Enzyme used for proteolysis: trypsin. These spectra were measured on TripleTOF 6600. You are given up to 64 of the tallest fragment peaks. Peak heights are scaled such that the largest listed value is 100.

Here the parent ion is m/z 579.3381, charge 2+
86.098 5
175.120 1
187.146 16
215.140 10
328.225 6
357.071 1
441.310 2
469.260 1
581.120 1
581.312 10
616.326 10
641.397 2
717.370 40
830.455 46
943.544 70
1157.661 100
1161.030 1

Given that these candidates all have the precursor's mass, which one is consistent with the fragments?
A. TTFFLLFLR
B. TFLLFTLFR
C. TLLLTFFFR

The answer is C, TLLLTFFFR. Matched b and y ions per candidate: 1 for A, 1 for B and 9 for C.

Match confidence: 99%
Fragment assignments: 175.120 -> y1 | 469.260 -> y3 | 616.326 -> y4 | 717.370 -> y5 | 830.455 -> y6 | 943.544 -> y7 | 215.140 -> b2 | 328.225 -> b3 | 441.310 -> b4 | 187.146 -> a2 | 86.098 -> immonium L/I